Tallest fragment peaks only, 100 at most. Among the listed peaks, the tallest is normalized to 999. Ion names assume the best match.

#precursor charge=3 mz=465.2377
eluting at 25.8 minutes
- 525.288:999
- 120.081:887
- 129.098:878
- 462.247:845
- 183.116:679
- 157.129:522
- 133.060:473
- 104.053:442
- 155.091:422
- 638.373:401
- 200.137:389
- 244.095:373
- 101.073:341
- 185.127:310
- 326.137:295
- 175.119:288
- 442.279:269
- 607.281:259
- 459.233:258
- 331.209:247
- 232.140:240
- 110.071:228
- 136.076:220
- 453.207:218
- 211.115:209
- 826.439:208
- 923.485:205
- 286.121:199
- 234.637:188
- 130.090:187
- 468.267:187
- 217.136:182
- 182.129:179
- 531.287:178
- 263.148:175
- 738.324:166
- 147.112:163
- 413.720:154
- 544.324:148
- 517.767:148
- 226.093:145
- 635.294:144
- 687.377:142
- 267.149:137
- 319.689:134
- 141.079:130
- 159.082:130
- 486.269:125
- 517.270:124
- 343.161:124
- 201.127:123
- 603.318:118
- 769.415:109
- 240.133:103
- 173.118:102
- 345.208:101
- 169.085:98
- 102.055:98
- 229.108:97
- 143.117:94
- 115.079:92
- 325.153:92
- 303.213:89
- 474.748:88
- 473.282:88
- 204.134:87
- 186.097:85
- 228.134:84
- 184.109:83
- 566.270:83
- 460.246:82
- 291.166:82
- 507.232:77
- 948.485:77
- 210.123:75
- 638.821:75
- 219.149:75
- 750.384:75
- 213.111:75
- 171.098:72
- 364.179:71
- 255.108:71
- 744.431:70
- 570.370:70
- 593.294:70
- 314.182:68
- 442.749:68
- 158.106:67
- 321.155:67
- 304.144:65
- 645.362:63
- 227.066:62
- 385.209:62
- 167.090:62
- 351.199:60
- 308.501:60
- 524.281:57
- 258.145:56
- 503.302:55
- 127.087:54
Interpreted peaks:
m/z 101.073: a1
m/z 104.053: imm M
m/z 110.071: imm H
m/z 175.119: y1
m/z 200.137: a2
m/z 210.123: b2-H2O
m/z 228.134: b2
m/z 232.140: y2
m/z 234.637: y4++
m/z 263.148: y5++
m/z 286.121: int PGM
m/z 314.182: y3-NH3
m/z 319.689: y6++
m/z 325.153: b3-H2O
m/z 326.137: b3-NH3
m/z 331.209: y3
m/z 343.161: b3
m/z 385.209: y7++
m/z 413.720: y8++
m/z 453.207: b4-H2O
m/z 459.233: precursor-H2O+++
m/z 462.247: y9++
m/z 468.267: y4
m/z 517.767: y10-NH3++
m/z 525.288: y5
m/z 607.281: b6-H2O
m/z 638.373: y6
m/z 738.324: b7-H2O
m/z 769.415: y7
m/z 826.439: y8
m/z 923.485: y9
Possible peptides:
1. QVDQPGMIGHVGR (0.99)
Mass error: -1.4 ppm
Neutral mass: 1392.691 Da

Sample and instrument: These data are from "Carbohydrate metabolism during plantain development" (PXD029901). Origin (species): Musa AAB Group. The sample: material: fruit pulp; extract: phenol extraction, ammonium acetate precipitation, tryptic digest. Proteolytic enzyme: trypsin. Acquisition instrument: Q Exactive.